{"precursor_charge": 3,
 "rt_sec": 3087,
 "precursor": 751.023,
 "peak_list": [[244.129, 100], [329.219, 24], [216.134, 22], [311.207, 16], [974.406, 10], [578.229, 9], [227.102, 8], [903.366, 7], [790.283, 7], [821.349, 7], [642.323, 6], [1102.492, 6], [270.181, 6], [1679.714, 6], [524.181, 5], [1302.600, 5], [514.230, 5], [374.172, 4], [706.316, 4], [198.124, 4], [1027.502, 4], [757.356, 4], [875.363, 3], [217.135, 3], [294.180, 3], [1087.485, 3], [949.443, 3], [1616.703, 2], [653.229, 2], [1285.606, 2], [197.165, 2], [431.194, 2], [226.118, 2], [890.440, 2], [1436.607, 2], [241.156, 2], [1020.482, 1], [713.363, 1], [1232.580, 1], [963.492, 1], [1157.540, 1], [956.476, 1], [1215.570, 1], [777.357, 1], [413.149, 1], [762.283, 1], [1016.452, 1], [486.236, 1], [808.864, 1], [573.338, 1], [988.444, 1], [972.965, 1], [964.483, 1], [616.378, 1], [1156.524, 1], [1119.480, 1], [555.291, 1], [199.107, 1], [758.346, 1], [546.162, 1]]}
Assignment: SKLPFC[Trioxidation]QEHLAKPFEGM[Oxidation]PQ
Assignment confidence: less likely
Precursor neutral mass: 2250.047 Da
Peak identities:
b(2)-H2O 198.124
b(2)-NH3 199.107
b(2) 216.134
y(2)-H2O 226.118
y(2)-NH3 227.102
y(2) 244.129
b(3)-H2O 311.207
b(3) 329.219
internal PFE 374.172
internal PFEG 431.194
internal PFC[Trioxidation]Q 524.181
internal C[Trioxidation]QEH 546.162
b(5) 573.338
internal PFEGM[Oxidation] 578.229
b(6)-H2O 706.316
y(7)-CH4SO 757.356
internal PFC[Trioxidation]QEH 790.283
y(7) 821.349
y(8) 949.443
y(9) 1020.482

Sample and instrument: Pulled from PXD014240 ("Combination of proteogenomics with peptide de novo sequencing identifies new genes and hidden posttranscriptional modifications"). In terms of species, the sample is from Sordaria macrospora. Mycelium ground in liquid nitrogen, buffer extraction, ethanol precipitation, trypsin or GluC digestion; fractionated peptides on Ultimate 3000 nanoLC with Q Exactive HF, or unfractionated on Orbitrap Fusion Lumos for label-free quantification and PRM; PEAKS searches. Recorded for this sample: strain: R19027 (wild type); genotype: wild type; genome: PRJNA391581; material: mycelium; time: 7 days; medium: BMM liquid medium; method: trypsin digestion, pH 8. Digestion of the proteins employed trypsin.